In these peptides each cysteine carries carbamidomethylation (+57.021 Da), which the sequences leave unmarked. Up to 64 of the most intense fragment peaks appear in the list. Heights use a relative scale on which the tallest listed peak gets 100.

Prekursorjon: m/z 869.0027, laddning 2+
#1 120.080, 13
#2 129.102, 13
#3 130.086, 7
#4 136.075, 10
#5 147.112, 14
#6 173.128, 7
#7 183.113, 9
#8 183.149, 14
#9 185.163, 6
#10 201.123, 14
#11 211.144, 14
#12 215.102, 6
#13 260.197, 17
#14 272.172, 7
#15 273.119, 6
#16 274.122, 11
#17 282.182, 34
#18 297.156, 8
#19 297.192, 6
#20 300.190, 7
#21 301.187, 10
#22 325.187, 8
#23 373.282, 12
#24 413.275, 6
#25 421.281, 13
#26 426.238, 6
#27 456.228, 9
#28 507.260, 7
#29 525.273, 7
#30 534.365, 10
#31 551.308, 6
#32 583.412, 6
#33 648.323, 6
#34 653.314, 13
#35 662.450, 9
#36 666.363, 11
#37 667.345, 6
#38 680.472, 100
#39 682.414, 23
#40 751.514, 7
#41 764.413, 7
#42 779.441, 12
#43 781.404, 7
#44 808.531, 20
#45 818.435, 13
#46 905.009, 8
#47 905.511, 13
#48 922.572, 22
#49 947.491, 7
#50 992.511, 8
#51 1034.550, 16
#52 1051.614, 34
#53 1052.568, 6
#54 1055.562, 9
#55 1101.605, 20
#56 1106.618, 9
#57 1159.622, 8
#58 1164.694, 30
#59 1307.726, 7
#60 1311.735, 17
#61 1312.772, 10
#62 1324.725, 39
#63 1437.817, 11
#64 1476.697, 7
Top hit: VTVLCLENGAPPILIK
Certainty: 99%
Modified residues: only the fixed ones | Elemental formula: C79H137N19O22S | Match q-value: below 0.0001 | Neutral mass: 1735.991 Da | Order not shown by the fragments: V1-T2, P12-I13
Peak annotations:
#1 120.080, 13 [unknown]
#2 129.102, 13 [y1-H2O]
#3 130.086, 7 [y1-NH3]
#4 136.075, 10 [unknown]
#5 147.112, 14 [y1]
#6 173.128, 7 [a2]
#7 183.113, 9 [b2-H2O]
#8 183.149, 14 [internal PI-CO]
#9 185.163, 6 [unknown]
#10 201.123, 14 [b2]
#11 211.144, 14 [internal PI]
#12 215.102, 6 [unknown]
#13 260.197, 17 [y2]
#14 272.172, 7 [unknown]
#15 273.119, 6 [unknown]
#16 274.122, 11 [internal LC]
#17 282.182, 34 [b3-H2O]
#18 297.156, 8 [unknown]
#19 297.192, 6 [unknown]
#20 300.190, 7 [b3]
#21 301.187, 10 [unknown]
#22 325.187, 8 [unknown]
#23 373.282, 12 [y3]
#24 413.275, 6 [b4]
#25 421.281, 13 [internal PPIL]
#26 426.238, 6 [unknown]
#27 456.228, 9 [unknown]
#28 507.260, 7 [unknown]
#29 525.273, 7 [unknown]
#30 534.365, 10 [internal PPILI]
#31 551.308, 6 [unknown]
#32 583.412, 6 [y5]
#33 648.323, 6 [unknown]
#34 653.314, 13 [unknown]
#35 662.450, 9 [unknown]
#36 666.363, 11 [unknown]
#37 667.345, 6 [unknown]
#38 680.472, 100 [y6]
#39 682.414, 23 [unknown]
#40 751.514, 7 [y7]
#41 764.413, 7 [unknown]
#42 779.441, 12 [unknown]
#43 781.404, 7 [unknown]
#44 808.531, 20 [y8]
#45 818.435, 13 [unknown]
#46 905.009, 8 [unknown]
#47 905.511, 13 [unknown]
#48 922.572, 22 [y9]
#49 947.491, 7 [unknown]
#50 992.511, 8 [unknown]
#51 1034.550, 16 [unknown]
#52 1051.614, 34 [y10]
#53 1052.568, 6 [unknown]
#54 1055.562, 9 [unknown]
#55 1101.605, 20 [unknown]
#56 1106.618, 9 [unknown]
#57 1159.622, 8 [unknown]
#58 1164.694, 30 [y11]
#59 1307.726, 7 [unknown]
#60 1311.735, 17 [unknown]
#61 1312.772, 10 [unknown]
#62 1324.725, 39 [y12]
#63 1437.817, 11 [y13]
#64 1476.697, 7 [unknown]

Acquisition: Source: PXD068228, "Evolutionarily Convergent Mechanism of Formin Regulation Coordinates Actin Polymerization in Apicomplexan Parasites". The analysed material came from Toxoplasma gondii ME49. Recorded for this sample: strain: ME49; extract: in-gel tryptic digest. The digest was prepared with trypsin. Which instrument? Orbitrap Eclipse.